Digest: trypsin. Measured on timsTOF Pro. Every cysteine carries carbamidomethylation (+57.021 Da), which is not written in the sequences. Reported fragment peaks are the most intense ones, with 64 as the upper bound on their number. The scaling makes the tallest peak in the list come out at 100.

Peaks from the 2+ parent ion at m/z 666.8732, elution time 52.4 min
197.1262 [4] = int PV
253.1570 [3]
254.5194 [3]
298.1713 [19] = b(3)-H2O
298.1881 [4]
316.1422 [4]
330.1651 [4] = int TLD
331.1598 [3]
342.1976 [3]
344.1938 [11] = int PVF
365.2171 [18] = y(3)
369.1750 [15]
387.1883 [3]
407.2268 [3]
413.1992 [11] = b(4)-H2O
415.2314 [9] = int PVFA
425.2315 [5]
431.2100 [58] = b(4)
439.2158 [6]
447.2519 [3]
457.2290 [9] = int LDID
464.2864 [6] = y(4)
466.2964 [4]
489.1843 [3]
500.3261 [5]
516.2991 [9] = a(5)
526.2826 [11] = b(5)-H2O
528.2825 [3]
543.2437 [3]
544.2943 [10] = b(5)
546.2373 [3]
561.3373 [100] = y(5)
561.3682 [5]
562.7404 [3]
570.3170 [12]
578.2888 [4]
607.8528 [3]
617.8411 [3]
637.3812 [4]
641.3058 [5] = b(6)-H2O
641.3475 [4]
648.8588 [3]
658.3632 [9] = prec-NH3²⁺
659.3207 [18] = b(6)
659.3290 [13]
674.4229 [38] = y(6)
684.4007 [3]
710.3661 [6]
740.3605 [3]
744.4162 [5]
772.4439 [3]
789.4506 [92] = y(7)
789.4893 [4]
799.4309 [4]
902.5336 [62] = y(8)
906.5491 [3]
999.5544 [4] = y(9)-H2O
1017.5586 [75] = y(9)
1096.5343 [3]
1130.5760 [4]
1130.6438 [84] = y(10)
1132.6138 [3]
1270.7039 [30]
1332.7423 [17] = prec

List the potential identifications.
TTLDIDIPVFAK
Conf.: 99%

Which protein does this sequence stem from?
Probable glycine dehydrogenase (decarboxylating) subunit 1 (gcvPA, B8H4V4), residues 429 to 440.

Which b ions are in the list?
b4, b5 and b6.

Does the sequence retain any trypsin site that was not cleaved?
No missed cleavages.